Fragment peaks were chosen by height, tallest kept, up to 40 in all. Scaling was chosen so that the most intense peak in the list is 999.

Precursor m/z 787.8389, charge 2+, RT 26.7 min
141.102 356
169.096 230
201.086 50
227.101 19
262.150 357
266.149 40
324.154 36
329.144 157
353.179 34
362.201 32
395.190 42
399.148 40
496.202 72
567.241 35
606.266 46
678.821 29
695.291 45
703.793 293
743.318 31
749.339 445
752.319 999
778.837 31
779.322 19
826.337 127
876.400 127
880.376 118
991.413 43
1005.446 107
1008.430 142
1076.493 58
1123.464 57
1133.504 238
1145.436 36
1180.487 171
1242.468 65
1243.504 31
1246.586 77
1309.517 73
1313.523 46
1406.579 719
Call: APPEGDQMPSSTDSR 99%
Modified residues: none; Formula: C62H99N19O27S; Mass error: -2.9 ppm; Matched intensity: 81%; Protein match: Ras association domain-containing protein 2 (RASSF2, P50749); Position in protein: 114-128; Observed mass: 1573.663 Da
Fragment matches:
141.10 a2
169.10 b2
227.10 PE internal
262.15 y2
266.15 b3
324.15 PPE internal
395.19 b4
399.15 PEGD internal
496.20 PPEGD internal
567.24 b6
695.29 b7
703.79 y13(2+)
743.32 y14-H2O(2+)
749.34 y7
752.32 y14(2+)
778.84 parent-H2O(2+)
779.32 parent-NH3(2+)
826.34 b8
880.38 y8
991.41 y9-NH3
1008.43 y9
1123.46 y10
1180.49 y11
1309.52 y12
1313.52 b13
1406.58 y13

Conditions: Origin (species): Homo sapiens. How were the ions fragmented? By HCD.